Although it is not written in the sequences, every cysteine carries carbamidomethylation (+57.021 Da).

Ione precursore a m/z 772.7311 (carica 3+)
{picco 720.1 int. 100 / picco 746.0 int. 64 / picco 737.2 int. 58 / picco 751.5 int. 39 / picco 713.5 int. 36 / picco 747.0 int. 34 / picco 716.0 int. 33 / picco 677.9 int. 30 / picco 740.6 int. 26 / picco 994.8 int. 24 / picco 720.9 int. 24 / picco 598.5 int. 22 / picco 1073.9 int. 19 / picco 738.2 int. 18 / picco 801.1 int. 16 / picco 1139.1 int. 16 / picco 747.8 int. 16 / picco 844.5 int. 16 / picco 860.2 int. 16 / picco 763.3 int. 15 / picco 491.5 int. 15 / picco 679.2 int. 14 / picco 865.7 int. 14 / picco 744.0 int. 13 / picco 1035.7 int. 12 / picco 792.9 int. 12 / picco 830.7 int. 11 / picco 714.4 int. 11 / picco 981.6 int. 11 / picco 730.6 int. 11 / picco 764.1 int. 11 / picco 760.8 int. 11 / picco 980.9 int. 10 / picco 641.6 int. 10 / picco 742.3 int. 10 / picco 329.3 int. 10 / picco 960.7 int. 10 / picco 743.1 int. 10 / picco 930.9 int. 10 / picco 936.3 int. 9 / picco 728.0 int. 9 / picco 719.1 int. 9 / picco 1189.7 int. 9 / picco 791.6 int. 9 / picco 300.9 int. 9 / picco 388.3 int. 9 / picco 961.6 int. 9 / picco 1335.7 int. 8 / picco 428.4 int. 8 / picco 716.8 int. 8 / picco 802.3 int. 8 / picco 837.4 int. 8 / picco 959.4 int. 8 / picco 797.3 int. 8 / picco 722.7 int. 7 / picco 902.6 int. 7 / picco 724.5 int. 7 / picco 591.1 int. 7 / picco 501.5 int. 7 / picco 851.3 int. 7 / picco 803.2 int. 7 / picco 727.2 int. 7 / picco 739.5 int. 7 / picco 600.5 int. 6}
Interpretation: VADATEHIVVTAQHMDGIVPGR - confident, 99%
Elemental formula: C99H162N30O32S; Calculated mass: 2315.1692 Da; Bonds covered: 14 of 21; Neutral mass: 2315.171 Da
Fragment assignments: {"b14^2": 737.2, "y7": 713.5, "y20^3": 716.0, "y19^3": 677.9, "y14^2": 740.6, "b19^2": 994.8, "y6": 598.5, "y20^2": 1073.9, "y8": 844.5, "b16^2": 860.2, "y9^2": 491.5, "y16^2": 865.7, "b10": 1035.7, "y7 isotope": 714.4, "y9": 981.6, "y18^2": 980.9, "y12^2": 641.6, "y3": 329.3, "b18-H2O^2 or b9": 936.3, "b14-H2O^2": 728.0, "b12-H2O": 1189.7, "b13": 1335.7, "y4": 428.4, "b8": 837.4, "y15^2": 797.3, "b7": 724.5, "y11^2": 591.1, "b16-H2O^2": 851.3}

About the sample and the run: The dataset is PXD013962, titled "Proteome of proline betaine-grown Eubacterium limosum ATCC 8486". Species sampled: Eubacterium limosum. Recorded for this sample: strain: ATCC 8486; material: cells; medium: defined medium with 50 mM proline betaine; treatment: growth substrate proline betaine. The proteins had been digested by trypsin. What were the spectra measured on? Orbitrap Fusion. MS2 resolution: low (0.5 m/z tolerance).